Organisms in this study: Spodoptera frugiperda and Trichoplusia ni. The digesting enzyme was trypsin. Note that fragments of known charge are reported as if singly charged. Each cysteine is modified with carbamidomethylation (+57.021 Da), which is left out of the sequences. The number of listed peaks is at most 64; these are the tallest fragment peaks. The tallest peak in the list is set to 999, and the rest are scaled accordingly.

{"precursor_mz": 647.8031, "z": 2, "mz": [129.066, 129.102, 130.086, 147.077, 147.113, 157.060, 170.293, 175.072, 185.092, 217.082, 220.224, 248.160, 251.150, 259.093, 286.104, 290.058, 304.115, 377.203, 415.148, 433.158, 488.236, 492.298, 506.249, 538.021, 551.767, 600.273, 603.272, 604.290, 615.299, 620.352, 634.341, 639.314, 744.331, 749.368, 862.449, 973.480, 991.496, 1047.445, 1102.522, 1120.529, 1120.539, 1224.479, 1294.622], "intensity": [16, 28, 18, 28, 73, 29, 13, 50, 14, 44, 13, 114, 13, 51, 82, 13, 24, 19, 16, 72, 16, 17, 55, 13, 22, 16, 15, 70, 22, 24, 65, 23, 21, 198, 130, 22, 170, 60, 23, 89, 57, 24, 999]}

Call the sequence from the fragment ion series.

The 2+ precursor at m/z 647.8031 corresponds to a neutral mass of 1293.592 Da.

y ladder as read from the C-terminus, with water plus a proton (19.018) as the base:
y1 147.113: +128.095 = K
y2 248.160: +101.047 = T
y3 377.203: +129.043 = E
y4 506.249: +129.046 = E
y5 634.341: +128.092 = K
y6 749.368: +115.027 = D
y7 862.449: +113.081 = L/I
y8 991.496: +129.047 = E
y9 1120.539: +129.043 = E
What is left from the last y ion to MH+: 174.06 = perhaps S + S

b ladder, starting at 1.007 for a proton, read from the N-terminus:
b2 175.072: +174.065 = perhaps S + S
b3 304.115: +129.043 = E
b4 433.158: +129.043 = E
b? 1047.445: +614.287 = a gap (residues unknown)
From: last b ion; to: whole peptide (MH+ - H2O); difference: 229.14 = a gap consistent with K + T

Together the steps give [174.065]EELDKEETK, with each open stretch written as its mass. L stands for leucine or isoleucine, which have the same mass.

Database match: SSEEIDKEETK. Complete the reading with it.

The gap of 174.065 is SS, calculated 174.064.
Total: 1293.594 Da calculated, 1293.592 Da from the precursor.

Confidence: 99%
Labelled peaks:
749.368  y6
991.496  y8
862.449  y7
248.160  y2
286.104  b3-H2O
147.113  y1
433.158  b4
604.290  y10++
634.341  y5
1047.445  b9
1120.539  y9
506.249  y4
259.093  internal-EE
175.072  b2
217.082  internal-SE
157.060  b2-H2O
129.102  y1-H2O
147.077  a2
304.115  b3
1102.522  y9-H2O
973.480  y8-H2O
551.767  y9-H2O++
377.203  y3
130.086  y1-NH3
415.148  b4-H2O
488.236  y4-H2O